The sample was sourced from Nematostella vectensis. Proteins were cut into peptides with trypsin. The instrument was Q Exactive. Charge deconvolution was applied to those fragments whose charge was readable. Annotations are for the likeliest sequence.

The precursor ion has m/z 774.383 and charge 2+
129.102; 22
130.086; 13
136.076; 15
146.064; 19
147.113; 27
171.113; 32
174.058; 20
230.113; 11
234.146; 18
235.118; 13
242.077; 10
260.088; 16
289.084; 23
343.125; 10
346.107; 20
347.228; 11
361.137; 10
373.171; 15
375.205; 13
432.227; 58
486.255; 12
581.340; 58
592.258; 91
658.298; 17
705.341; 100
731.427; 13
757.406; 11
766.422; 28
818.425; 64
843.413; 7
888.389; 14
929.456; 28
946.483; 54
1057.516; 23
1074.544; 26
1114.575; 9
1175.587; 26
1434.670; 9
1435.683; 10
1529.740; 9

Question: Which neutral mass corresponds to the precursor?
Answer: 1546.751 Da [(m/z − 1.00728) × 2].

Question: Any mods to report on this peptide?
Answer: Yes. Mods: carbamidomethylation on C10.

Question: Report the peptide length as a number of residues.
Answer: It contains 14 residues.

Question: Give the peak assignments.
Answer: 147.113: y1 +K; 375.205: y3 +PM; 432.227: y4 +G; 592.258: y5 +C[+57.0215]; 705.341: y6 +I; 818.425: y7 +I; 946.483: y8 +Q; 1074.544: y9 +Q; 1175.587: y10 +T; 1434.670: y13 +GSD; 171.113: b2 +IG; 373.171: b4 +SD; 843.413: b8; 129.102: y1-18; 130.086: y1-17; 929.456: y8-17; 1057.516: y9-17; 230.113: internal TQ; 242.077: internal GSD-18; 260.088: internal GSD; 361.137: internal GSDT; 1435.683: y13 13C

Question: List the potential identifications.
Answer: IGSDTQQIIC[+57.0215]GPMK (99%)

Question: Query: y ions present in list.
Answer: y1, y3, y4, y5, y6, y7, y8, y9, y10 and y13.

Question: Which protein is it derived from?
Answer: diphthine methyl ester synthase (NEMVEDRAFT_v1g93189, A7RTU2), residues 225 to 238.

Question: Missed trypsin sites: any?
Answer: No.